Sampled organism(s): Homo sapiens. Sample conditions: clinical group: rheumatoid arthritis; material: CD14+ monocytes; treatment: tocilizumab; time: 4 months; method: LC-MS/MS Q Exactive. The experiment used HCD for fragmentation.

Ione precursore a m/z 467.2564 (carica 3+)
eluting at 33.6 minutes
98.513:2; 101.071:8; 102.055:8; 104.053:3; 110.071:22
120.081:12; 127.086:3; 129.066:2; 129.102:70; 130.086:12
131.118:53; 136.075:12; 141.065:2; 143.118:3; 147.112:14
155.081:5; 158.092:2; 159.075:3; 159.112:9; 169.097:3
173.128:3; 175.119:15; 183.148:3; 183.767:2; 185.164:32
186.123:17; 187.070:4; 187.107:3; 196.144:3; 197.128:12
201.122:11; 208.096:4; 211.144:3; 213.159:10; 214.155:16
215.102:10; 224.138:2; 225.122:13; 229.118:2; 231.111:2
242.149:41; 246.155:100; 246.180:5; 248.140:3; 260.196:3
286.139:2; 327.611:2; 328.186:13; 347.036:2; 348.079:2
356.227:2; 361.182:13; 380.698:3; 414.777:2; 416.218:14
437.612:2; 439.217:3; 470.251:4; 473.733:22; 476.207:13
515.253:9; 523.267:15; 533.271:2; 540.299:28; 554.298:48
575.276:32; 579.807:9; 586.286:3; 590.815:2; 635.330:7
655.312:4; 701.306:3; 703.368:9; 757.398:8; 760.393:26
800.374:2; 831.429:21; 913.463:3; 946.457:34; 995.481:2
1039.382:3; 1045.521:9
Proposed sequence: LQLVDAGKVDDAR (firm)
Error: +0.5 ppm
Taxon: Homo sapiens
Precursor neutral mass: 1398.747 Da
Explained peaks:
175.119 y1
246.155 y2
361.182 y3
476.207 y4
575.276 y5
703.368 y6
760.393 y7
380.698 y7²⁺
831.429 y8
416.218 y8²⁺
946.457 y9
473.733 y9²⁺
1045.521 y10
523.267 y10²⁺
579.807 y11²⁺
242.149 b2
158.092 y1-NH3
224.138 b2-H2O
225.122 b2-NH3
214.155 a2
129.066 internal AG
159.075 internal DA-CO
185.164 internal LV-CO
186.123 internal GK
187.070 internal DA
187.107 internal VD-CO
213.159 internal LV
215.102 internal VD
286.139 internal VDA
328.186 internal LVD
356.227 internal AGKV
101.071 Q immonium